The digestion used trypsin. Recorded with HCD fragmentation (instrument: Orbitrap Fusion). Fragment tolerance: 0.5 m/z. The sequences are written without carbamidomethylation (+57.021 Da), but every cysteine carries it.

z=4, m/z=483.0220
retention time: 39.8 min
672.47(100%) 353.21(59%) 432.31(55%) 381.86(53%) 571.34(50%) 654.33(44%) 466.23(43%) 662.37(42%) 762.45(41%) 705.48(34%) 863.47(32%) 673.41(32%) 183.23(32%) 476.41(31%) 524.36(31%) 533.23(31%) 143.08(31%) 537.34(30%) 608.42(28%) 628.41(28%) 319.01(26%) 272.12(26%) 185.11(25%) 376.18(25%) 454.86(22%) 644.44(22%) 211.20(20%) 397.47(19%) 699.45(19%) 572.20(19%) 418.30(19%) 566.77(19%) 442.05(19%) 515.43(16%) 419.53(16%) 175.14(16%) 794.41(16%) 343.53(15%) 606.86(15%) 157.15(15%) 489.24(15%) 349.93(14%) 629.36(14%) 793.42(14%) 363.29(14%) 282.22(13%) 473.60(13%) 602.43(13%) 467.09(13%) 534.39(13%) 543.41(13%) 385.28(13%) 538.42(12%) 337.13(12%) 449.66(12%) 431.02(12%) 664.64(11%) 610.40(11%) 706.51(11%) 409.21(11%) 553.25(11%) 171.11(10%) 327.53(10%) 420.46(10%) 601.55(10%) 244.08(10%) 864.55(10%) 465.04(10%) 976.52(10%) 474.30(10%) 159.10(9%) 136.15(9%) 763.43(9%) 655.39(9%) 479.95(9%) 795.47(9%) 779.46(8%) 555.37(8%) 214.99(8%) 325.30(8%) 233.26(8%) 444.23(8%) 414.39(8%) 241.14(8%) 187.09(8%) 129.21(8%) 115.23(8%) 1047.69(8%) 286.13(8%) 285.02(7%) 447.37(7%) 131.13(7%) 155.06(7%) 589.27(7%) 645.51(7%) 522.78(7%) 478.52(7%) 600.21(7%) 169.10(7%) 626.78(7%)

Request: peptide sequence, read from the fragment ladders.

For precursor m/z 483.0220 and charge 4+: neutral mass 1928.059 Da.

y ladder, starting at 19.018 for water plus a proton, read from the C-terminus:
y1 175.14: +156.12 = R
y2 272.12: +96.98 = P
y3 409.21: +137.09 = H
y4 466.23: +57.02 = G
y5 537.34: +71.11 = A
y6 608.42: +71.08 = A
y7 705.48: +97.06 = P
y8 762.45: +56.97 = G
y9 863.47: +101.02 = T
y10 976.52: +113.05 = L/I
y11 1047.69: +71.17 = A
Remainder from the last y ion to MH+: 881.38 = a gap, left open

With a proton (1.007) as the starting point, the b ladder from the N-terminus reads:
b ion 571.34: +570.33 = a gap, left open
b ion 672.47: +101.13 = T

b 672.47 plus y 1047.69 differs from the neutral mass plus two protons by 209.91 = a gap that fits L/I + P (order open)

That gives <570.33>T<209.91>ALTGPAAGHPR; these steps do not settle the rest. L stands for leucine or isoleucine, which have the same mass.

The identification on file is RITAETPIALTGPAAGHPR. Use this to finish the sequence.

RITAE weighs 570.313, for the gap of 570.33.
PI weighs 210.137, for the gap of 209.91.
Peptide mass: 1928.059 Da (calculated).

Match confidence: 99%
Assigned peaks: b6 = 672.47, y7++ or b3-H2O = 353.21, y9++ = 432.31, y8++ or y12-H2O+++ = 381.86, b5 = 571.34, b6-H2O = 654.33, y4 = 466.23, y8 = 762.45, y7 = 705.48, y9 = 863.47, b6 iso1 = 673.41, y11++ = 524.36, y5 = 537.34, y6 = 608.42, y2 = 272.12, b5 iso1 = 572.20, y1 = 175.14, y1-H2O = 157.15, y4 iso1 = 467.09, b7++ = 385.28, y5 iso1 = 538.42, y7 iso1 = 706.51, y3 = 409.21, y10 = 976.52, y8 iso1 = 763.43, b6-H2O iso1 = 655.39, a1 = 129.21, y11 = 1047.69, b5++ = 286.13